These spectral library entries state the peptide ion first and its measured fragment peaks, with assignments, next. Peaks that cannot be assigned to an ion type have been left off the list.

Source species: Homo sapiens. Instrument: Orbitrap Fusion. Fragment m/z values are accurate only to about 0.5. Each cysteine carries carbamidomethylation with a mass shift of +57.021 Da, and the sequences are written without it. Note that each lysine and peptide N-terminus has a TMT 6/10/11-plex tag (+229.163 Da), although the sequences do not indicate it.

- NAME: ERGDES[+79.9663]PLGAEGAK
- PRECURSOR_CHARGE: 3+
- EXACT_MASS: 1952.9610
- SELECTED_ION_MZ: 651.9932
  344.15[57.1] (b4 2+)
  376.19[22.9] (y1)
  408.64[21.3] (b5 2+)
  443.20[100.0] (b6-H3PO4 2+)
  447.22[15.5] (y2)
  486.26[47.6] (y8 2+ or y3-H2O)
  491.75[22.5] (b7-H3PO4 2+)
  504.26[77.3] (y3)
  548.30[22.8] (b8-H3PO4 2+)
  576.78[38.9] (b9-H3PO4 2+)
  597.25[32.1] (b8 2+)
  612.27[36.0] (b10-H3PO4 2+)
  615.28[4.1] (y4-H2O)
  625.59[36.6] (b9 2+)
  633.29[35.4] (y4)
  642.98[7.0] (y11-H3PO4 2+)
  676.84[53.5] (b11-H3PO4 2+)
  704.36[19.7] (y5)
  725.82[27.0] (b11 2+)
  740.74[12.8] (b13-H3PO4 2+)
  754.28[5.2] (b12 2+)
  761.35[52.6] (y6)
  762.33[7.0] (y6 iso1)
  874.45[7.0] (y7)
  885.30[36.9] (b6-H3PO4)
  886.25[4.6] (b6-H3PO4 iso1)
  971.48[37.4] (y8)
  1040.45[5.2] (y9-H3PO4)
  1095.44[3.9] (b8-H3PO4)
  1169.54[9.2] (y10-H3PO4)
Probability: 0.99